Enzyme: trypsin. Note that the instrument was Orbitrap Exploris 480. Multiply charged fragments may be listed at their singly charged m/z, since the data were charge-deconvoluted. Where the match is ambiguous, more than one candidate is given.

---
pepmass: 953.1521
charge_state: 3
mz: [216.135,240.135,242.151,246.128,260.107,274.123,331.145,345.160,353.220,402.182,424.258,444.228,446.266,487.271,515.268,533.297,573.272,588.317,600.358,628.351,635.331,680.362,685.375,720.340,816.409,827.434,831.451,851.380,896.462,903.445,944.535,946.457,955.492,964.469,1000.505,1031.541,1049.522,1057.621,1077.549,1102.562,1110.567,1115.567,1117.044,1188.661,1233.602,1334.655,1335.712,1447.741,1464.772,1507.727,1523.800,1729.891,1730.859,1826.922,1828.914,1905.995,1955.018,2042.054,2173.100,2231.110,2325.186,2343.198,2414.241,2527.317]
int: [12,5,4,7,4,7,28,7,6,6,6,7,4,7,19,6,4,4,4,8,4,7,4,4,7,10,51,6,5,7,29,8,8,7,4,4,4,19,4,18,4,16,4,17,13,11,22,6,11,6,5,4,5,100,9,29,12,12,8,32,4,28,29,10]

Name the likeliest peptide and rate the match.
1. GIC(+57.02)IALGMSKPPANITMFQFFSGIEK (prob. 99%)

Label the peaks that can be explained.
216.135 (SK internal); 242.151 (ALG internal); 246.128 (IC(+57.02)-28 internal); 274.123 (IC(+57.02) internal); 331.145 (b3); 345.160 (C(+57.02)IA internal); 444.228 (b4); 446.266 (y4); 487.271 (a5); 515.268 (b5); 533.297 (y5); 600.358 (a6); 628.351 (b6); 680.362 (y6); 685.375 (b7); 816.409 (b8); 827.434 (y7); 903.445 (b9); 955.492 (y8); 1031.541 (b10); 1102.562 (y9); 1115.567 (y20^2); 1233.602 (y10); 1334.655 (y11); 1447.741 (y12); 1523.800 (b15); 1729.891 (y15); 1826.922 (y16); 1955.018 (y17); 2042.054 (y18); 2173.100 (y19); 2325.186 (b21); 2343.198 (y21); 2414.241 (y22); 2527.317 (y23)